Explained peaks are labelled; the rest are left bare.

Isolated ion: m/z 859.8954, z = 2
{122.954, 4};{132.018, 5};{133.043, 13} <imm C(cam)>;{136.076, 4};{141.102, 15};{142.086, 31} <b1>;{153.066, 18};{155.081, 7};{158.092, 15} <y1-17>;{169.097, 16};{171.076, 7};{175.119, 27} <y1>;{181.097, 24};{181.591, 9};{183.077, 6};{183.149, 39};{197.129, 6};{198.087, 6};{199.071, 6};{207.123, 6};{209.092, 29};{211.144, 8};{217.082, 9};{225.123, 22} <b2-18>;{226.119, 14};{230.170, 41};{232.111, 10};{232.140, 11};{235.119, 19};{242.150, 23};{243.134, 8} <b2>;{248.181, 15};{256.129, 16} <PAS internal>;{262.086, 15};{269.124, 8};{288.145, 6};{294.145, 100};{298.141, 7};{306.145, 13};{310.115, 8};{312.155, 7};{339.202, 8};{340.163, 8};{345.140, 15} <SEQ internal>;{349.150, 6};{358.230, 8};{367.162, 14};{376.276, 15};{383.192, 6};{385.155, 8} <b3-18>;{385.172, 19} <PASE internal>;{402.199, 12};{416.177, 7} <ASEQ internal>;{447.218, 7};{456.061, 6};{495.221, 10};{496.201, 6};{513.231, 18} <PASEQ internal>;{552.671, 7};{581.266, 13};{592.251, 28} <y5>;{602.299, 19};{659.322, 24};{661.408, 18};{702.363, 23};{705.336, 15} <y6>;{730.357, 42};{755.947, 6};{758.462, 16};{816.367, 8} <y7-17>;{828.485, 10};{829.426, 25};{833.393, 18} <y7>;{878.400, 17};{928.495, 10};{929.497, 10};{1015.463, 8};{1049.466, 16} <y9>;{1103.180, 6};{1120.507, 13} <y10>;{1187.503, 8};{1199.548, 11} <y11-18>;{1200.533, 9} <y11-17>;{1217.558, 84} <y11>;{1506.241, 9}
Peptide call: (+42.01)-VTC(+57.02)VPASEQIGC(+57.02)AER
Estimated probability: 99%
Modifications: acetylation on the N-terminus, carbamidomethylation on C3 and carbamidomethylation on C12; Mass error: -0.1 ppm; Explained intensity: 31%; Bond coverage: 9 of 14; From protein: Non-lysosomal glucosylceramidase (Gba2, Q5M868); Location: 2-16; Residues whose order the peaks leave open: C3-V4, S7-E8, G11-E14

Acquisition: The sample analysed here came from Rattus norvegicus. Experimental condition: material: whole brain. The digest was prepared with trypsin. Peptides were fragmented with HCD and the spectra were recorded on Orbitrap Fusion.